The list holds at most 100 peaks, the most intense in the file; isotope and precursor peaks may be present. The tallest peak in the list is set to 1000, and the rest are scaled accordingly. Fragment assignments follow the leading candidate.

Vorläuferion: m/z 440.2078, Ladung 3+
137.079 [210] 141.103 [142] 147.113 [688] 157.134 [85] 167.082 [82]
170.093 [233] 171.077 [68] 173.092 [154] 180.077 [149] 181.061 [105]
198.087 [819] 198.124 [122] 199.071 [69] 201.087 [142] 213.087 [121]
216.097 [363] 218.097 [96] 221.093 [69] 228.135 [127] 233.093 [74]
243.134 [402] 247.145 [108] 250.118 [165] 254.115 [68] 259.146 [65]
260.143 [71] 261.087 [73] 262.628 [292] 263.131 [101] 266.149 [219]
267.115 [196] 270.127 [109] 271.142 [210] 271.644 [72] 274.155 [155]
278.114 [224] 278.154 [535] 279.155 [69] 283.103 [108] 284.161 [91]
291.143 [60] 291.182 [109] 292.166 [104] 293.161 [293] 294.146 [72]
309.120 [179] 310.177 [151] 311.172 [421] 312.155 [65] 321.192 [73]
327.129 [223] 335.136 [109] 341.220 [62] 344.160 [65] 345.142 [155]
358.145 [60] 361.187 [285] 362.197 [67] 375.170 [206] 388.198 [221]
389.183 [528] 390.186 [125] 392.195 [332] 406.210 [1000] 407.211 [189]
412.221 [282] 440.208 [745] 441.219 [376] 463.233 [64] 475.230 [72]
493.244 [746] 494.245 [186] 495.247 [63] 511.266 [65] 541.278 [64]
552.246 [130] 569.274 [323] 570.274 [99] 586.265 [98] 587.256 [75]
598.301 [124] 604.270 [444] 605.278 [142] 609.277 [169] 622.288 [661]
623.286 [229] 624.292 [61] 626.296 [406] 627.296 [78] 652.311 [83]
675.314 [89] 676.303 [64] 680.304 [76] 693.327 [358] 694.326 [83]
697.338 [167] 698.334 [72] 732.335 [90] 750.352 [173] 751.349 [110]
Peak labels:
147.113: y1
173.092: AE-CO internal
198.087: TN-H2O internal
201.087: AE internal
216.097: TN internal
221.093: YG internal
250.118: YN-CO internal
260.143: y2-H2O
274.155: b2-H2O
278.114: YN internal
278.154: y2
279.155: y2 iso1
292.166: b2
327.129: ETN-H2O internal
335.136: NYG internal
345.142: ETN internal
375.170: y3-NH3
388.198: b3-H2O
389.183: b3-NH3
390.186: b3-NH3 iso1
392.195: y3
406.210: b3
407.211: b3 iso1
440.208: precursor^3+
475.230: y4-H2O
493.244: y4
494.245: y4 iso1
495.247: y4 iso2
541.278: a4
552.246: b4-NH3
569.274: b4
570.274: b4 iso1
587.256: y10-NH3^2+
598.301: a5
604.270: y5-H2O
605.278: y5-H2O iso1
622.288: y5
623.286: y5 iso1
624.292: y5 iso2
626.296: b5
627.296: b5 iso1
675.314: y6-H2O
676.303: y6-NH3
680.304: b6-NH3
693.327: y6
694.326: y6 iso1
697.338: b6
732.335: y7-H2O
750.352: y7
751.349: y7 iso1
Candidate: KYNYGAETNMK - high
Modifications: none
Formula: C57H87N15O19S
Theoretical neutral mass: 1317.6023 Da
Intensity explained: 64%
Cleavages seen: 9 of 10
Protein's organism: Bombyx mori

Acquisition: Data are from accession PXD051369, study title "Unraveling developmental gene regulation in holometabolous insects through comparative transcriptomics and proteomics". Taxon: Bombyx mori. Sample conditions: material: whole animal; time: egg, freshly laid (white); stage: egg. Protease used: trypsin. MS instrument: Orbitrap Exploris 480 | fragmentation: HCD.